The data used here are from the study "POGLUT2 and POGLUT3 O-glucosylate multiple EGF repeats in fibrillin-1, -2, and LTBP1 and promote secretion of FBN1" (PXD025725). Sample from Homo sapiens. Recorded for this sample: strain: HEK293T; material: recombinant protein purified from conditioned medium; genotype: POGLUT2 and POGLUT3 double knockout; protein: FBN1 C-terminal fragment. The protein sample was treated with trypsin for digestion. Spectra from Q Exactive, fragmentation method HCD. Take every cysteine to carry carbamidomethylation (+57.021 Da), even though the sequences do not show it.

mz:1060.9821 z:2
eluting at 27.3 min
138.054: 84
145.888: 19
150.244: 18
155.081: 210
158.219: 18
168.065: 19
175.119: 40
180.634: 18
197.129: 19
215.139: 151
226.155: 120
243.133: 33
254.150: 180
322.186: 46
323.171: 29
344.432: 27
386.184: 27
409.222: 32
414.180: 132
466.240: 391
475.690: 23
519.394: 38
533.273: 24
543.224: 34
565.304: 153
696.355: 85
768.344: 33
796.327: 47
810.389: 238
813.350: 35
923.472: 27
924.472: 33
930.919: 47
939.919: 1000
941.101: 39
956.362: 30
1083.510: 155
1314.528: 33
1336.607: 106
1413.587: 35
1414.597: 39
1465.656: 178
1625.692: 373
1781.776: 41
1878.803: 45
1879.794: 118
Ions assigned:
939.919 → y17^2+
466.240 → y4
1625.692 → y14
810.389 → y7
155.081 → internal PG
254.150 → internal PGV
1465.656 → y13
1083.510 → y9
565.304 → y5
215.139 → a2
414.180 → internal PGVC
1336.607 → y12
696.355 → y6
930.919 → y17-H2O^2+
322.186 → y2
1878.803 → y17
1781.776 → y16
175.119 → y1
813.350 → y14^2+
543.224 → internal PGVCE
243.133 → b2
409.222 → y3
923.472 → y8
Likeliest peptide: EIPGVCEN[Ammonia-loss]GVCINMVGSFR (0.70)
Precursor neutral mass: 2119.950 Da